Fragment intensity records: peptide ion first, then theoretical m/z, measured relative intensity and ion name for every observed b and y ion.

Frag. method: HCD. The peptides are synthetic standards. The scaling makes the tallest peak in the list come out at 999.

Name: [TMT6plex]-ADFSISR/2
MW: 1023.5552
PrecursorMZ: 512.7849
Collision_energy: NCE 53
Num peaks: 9
175.119 519 y(1)
262.151 90 y(2)
301.207 180 b(1)
375.235 30 y(3)
416.234 999 b(2)
462.267 40 y(4)
563.303 230 b(3)
609.336 130 y(5)
650.335 120 b(4)

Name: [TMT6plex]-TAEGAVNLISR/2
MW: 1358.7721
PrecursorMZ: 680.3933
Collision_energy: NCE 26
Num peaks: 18
175.119 719 y(1)
262.151 240 y(2)
331.218 769 b(1)
375.235 80 y(3)
402.255 340 b(2)
488.319 80 y(4)
531.298 879 b(3)
588.319 100 b(4)
602.362 160 y(5)
701.430 150 y(6)
758.425 430 b(6)
829.489 989 y(8)
872.468 759 b(7)
958.532 529 y(9)
985.552 699 b(8)
1029.569 999 y(10)
1098.636 519 b(9)
1185.668 480 b(10)

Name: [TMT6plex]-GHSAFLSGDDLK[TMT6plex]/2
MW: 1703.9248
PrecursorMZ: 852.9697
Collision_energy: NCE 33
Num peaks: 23
287.192 210 b(1)
376.276 420 y(1)
424.251 430 b(2)
489.360 999 y(2)
511.283 280 b(3)
582.320 360 b(4)
604.387 450 y(3)
709.878 110 y(11)++
719.414 60 y(4)
729.388 430 b(5)
776.435 230 y(5)
842.472 310 b(6)
863.467 410 y(6)
929.504 120 b(7)
976.551 240 y(7)
986.526 30 b(8)
1101.553 260 b(9)
1123.620 210 y(8)
1194.657 160 y(9)
1216.580 519 b(10)
1281.689 250 y(10)
1329.664 90 b(11)
1418.748 50 y(11)

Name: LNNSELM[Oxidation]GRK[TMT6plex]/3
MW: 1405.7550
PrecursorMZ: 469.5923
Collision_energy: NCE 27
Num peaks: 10
228.134 180 b(2)
295.203 30 y(3)++
342.177 30 b(3)
368.720 40 y(4)++
376.276 20 y(1)
425.263 170 y(5)++
489.784 200 y(6)++
533.300 350 y(7)++
590.321 999 y(8)++
647.343 589 y(9)++

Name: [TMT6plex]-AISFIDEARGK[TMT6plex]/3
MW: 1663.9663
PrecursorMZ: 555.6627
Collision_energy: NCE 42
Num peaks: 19
295.203 40 y(3)++
301.207 529 b(1)
330.721 599 y(4)++
376.276 639 y(1)
395.243 659 y(5)++
414.291 330 b(2)
433.297 999 y(2)
501.323 440 b(3)
509.298 40 y(7)++
626.348 120 y(9)++
648.392 559 b(4)
660.435 90 y(4)
682.890 160 y(10)++
761.476 60 b(5)
789.478 50 y(5)
876.503 380 b(6)
904.505 80 y(6)
1005.545 50 b(7)
1017.589 110 y(7)

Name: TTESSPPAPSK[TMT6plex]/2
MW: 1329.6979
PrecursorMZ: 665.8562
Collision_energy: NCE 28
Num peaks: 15
203.103 30 b(2)
332.145 30 b(3)
364.729 20 y(5)++
376.276 20 y(1)
413.255 999 y(6)++
419.177 20 b(4)
456.771 40 y(7)++
506.209 40 b(5)
560.361 240 y(3)
631.398 20 y(4)
728.450 120 y(5)
771.352 30 b(8)
825.503 260 y(6)
912.535 20 y(7)
999.567 10 y(8)

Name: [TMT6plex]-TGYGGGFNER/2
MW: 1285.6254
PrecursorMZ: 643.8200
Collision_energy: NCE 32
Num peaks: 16
175.119 999 y(1)
304.162 70 y(2)
331.218 300 b(1)
388.239 130 b(2)
418.204 40 y(3)
551.303 250 b(3)
608.324 140 b(4)
622.294 190 y(5)
665.346 130 b(5)
722.367 450 b(6)
736.337 270 y(7)
869.435 290 b(7)
899.401 110 y(8)
956.422 450 y(9)
983.478 290 b(8)
1112.521 529 b(9)

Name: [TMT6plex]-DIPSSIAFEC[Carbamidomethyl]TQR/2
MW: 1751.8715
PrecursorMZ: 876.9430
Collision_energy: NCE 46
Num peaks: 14
175.119 160 y(1)
303.178 30 y(2)
345.197 999 b(1)
404.225 20 y(3)
458.281 160 b(2)
555.334 20 b(3)
564.256 50 y(4)
642.366 30 b(4)
729.398 110 b(5)
840.367 10 y(6)
842.482 30 b(6)
911.404 20 y(7)
913.519 20 b(7)
1295.605 10 y(11)

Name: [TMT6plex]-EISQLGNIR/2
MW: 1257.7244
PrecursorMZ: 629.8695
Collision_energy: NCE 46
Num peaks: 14
175.119 779 y(1)
288.203 130 y(2)
359.213 999 b(1)
459.267 100 y(4)
472.297 500 b(2)
559.329 480 b(3)
572.352 90 y(5)
687.387 549 b(4)
700.410 40 y(6)
787.442 110 y(7)
800.472 90 b(5)
857.493 100 b(6)
900.526 120 y(8)
971.536 30 b(7)

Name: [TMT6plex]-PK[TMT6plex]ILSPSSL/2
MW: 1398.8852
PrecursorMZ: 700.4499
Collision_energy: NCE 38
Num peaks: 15
132.102 40 y(1)
219.134 120 y(2)
306.166 70 y(3)
403.219 330 y(4)
455.828 879 b(4)++
490.251 90 y(5)
499.344 999 b(5)++
547.871 80 b(6)++
591.387 500 b(7)++
634.903 290 b(8)++
684.481 180 b(2)
797.565 190 b(3)
910.649 270 b(4)
997.681 300 b(5)
1181.766 20 b(7)